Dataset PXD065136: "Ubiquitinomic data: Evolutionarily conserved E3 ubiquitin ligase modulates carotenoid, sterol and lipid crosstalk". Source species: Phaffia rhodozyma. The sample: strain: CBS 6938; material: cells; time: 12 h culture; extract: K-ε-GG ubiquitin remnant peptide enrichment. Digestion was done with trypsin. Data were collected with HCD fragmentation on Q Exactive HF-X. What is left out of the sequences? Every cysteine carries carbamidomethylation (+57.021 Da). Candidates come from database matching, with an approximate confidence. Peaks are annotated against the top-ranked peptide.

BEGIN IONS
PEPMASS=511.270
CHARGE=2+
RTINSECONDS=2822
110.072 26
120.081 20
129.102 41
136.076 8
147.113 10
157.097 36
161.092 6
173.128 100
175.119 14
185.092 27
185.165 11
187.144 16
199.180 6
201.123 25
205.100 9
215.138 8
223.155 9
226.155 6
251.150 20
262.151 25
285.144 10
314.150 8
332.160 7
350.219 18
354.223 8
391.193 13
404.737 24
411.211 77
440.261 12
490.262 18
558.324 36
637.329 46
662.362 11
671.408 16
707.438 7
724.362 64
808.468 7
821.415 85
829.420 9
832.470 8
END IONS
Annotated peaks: y1 +R = 175.119, y2 +S = 262.151, y3 +E = 391.193, y4 +V = 490.262, y5 +F = 637.329, y6 +S = 724.362, y7 +P = 821.415, y7 2+ = 411.211, b2 +TV = 201.123, a2 = 173.128, internal-PS-CO = 157.097, internal-PS = 185.092, internal-PSF-H2O = 314.150, internal-PSF = 332.160, immonium F = 120.081
Best candidate: TVPSFVESR
Confidence: firm, 99%
Other contenders: nothing close
Calculated monoisotopic mass: 1020.5240 Da | Explained intensity: 62% | Bond coverage: 7 of 8 | Species: Phaffia rhodozyma
Looks chimeric with: VLHLPAVGSK [z=2] - y1 = 147.113, b3 = 350.219, y6 = 558.324, y7 = 671.408, y8 = 808.468